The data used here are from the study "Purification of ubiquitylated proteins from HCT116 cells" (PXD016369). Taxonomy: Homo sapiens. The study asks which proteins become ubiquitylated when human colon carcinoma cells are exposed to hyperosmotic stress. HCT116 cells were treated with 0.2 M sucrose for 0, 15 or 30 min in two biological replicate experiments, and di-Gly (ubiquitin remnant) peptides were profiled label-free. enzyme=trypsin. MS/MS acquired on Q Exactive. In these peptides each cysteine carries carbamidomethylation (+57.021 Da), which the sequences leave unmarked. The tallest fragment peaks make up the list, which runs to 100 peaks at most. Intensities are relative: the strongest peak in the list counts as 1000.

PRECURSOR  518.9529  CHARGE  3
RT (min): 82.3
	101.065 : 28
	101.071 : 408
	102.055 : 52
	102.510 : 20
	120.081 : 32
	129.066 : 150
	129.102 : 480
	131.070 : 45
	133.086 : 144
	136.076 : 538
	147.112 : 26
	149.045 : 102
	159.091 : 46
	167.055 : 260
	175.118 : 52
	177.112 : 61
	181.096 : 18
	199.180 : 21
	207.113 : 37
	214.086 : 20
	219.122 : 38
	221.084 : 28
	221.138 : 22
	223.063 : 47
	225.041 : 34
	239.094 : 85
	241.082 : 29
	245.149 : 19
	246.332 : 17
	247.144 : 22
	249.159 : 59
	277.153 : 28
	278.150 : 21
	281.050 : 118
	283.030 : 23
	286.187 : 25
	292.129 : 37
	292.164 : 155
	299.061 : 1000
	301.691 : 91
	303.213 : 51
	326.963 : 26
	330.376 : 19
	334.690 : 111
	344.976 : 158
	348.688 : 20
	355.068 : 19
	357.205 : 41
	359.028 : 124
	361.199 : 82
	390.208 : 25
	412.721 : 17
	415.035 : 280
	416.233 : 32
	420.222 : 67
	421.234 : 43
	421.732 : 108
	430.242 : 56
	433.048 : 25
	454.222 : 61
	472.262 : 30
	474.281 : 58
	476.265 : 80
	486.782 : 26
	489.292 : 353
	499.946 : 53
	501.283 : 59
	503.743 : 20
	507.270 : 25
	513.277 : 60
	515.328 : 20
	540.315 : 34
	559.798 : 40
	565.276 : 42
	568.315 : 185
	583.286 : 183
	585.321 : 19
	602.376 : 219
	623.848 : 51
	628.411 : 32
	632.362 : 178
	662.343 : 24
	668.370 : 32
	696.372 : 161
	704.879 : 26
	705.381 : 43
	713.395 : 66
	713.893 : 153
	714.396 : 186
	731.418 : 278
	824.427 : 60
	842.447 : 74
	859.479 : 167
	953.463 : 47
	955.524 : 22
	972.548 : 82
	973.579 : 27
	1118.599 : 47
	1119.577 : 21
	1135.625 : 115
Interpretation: GAYKYIQELWRK
Match probability: 99%
Modified residues: none
Calculated monoisotopic mass: 1553.8354 Da
Error: +0.9 ppm
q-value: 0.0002
From protein: Large ribosomal subunit protein eL15 (RPL15, P61313)
Order not shown by the fragments: none
Ions assigned: 147.112 y1, 303.213 y2, 489.292 y3, 245.149 y3++, 602.376 y4, 301.691 y4++, 731.418 y5, 859.479 y6, 430.242 y6++, 972.548 y7, 486.782 y7++, 1135.625 y8, 568.315 y8++, 632.362 y9++, 713.893 y10++, 476.265 y10+++, 499.946 y11+++, 129.066 b2, 292.129 b3, 420.222 b4, 583.286 b5, 696.372 b6, 348.688 b6++, 824.427 b7, 412.721 b7++, 953.463 b8, 704.879 b11++, 129.102 y1-H2O, 286.187 y2-NH3, 472.262 y3-NH3, 714.396 y5-NH3, 357.205 y5-H2O++, 842.447 y6-NH3, 421.234 y6-H2O++, 421.732 y6-NH3++, 955.524 y7-NH3, 1118.599 y8-NH3, 559.798 y8-NH3++, 623.848 y9-NH3++, 705.381 y10-NH3++, 565.276 b5-H2O, 101.071 a2, 668.370 a6, 513.277 p-NH3+++, 249.159 YI-CO internal, 277.153 YI internal, 292.164 YK internal, 102.055 imm(E), 136.076 imm(Y), 159.091 imm(W)